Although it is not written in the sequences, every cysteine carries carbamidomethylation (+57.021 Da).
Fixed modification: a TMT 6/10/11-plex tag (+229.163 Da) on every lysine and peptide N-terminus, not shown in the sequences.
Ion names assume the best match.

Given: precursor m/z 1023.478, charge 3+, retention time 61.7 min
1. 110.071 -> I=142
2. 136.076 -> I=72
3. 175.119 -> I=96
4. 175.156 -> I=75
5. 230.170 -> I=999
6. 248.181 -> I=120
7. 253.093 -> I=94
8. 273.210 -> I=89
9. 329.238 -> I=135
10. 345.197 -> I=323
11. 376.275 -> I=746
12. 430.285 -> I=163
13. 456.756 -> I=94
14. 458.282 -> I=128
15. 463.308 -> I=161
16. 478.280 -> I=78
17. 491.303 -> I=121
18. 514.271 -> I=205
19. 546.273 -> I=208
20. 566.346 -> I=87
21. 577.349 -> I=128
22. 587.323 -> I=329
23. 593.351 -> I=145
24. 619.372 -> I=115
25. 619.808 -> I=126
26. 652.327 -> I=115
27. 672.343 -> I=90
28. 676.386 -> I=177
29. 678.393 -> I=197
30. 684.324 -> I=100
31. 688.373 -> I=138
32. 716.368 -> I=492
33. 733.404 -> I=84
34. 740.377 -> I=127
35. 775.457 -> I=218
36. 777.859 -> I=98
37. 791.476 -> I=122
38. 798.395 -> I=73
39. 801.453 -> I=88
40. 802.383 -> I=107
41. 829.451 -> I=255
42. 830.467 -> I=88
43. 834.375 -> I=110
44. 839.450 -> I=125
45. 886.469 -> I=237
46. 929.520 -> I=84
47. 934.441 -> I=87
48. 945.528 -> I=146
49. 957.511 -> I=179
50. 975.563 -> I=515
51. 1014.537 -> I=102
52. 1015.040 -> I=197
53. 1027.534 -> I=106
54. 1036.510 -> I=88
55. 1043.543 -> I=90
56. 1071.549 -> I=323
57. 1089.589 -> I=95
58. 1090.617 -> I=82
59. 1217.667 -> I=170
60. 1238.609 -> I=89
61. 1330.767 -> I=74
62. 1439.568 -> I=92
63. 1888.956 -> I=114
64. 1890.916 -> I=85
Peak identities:
110.071  imm(H)
136.076  imm(Y)
230.170  intact tag
329.238  b1
376.275  y1
430.285  b2
491.303  y2
546.273  b7(2+)
593.351  b3
619.808  b8(2+)
676.386  b4-64
684.324  b9(2+)
716.368  y4-17
733.404  y4
740.377  b4
775.457  b5-64
777.859  y13-18(2+)
834.375  b13(2+)
839.450  b5
1027.534  b7-64
1238.609  b8
Rank 1: VTYM(ox)VHDFEEGGGVAM(ox)GMYNQDK, probability 55%; else VTYM(ox)VHDFEEGGGVAMGM(ox)YNQDK, probability 40%
Organism: Mus musculus
Measured neutral mass: 3067.412 Da
Probable co-eluting peptide: DLEELGANPSLTNSK, 2+, precursor 1023.56. Ions: b2 458.282, y2 463.308, y3 577.349, b3 587.323, y4 678.393, y5 791.476, b5 829.451, b6 886.469, b7 957.511, y7 975.563, b8 1071.549, y10 1217.667

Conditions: Species in the dataset: Homo sapiens and Mus musculus. Experimental condition: method: TMT isobaric labelling, high pH reversed-phase fractionation, nanoLC-MS/MS DDA; fraction: fraction 10. The protease here was trypsin. These are HCD spectra.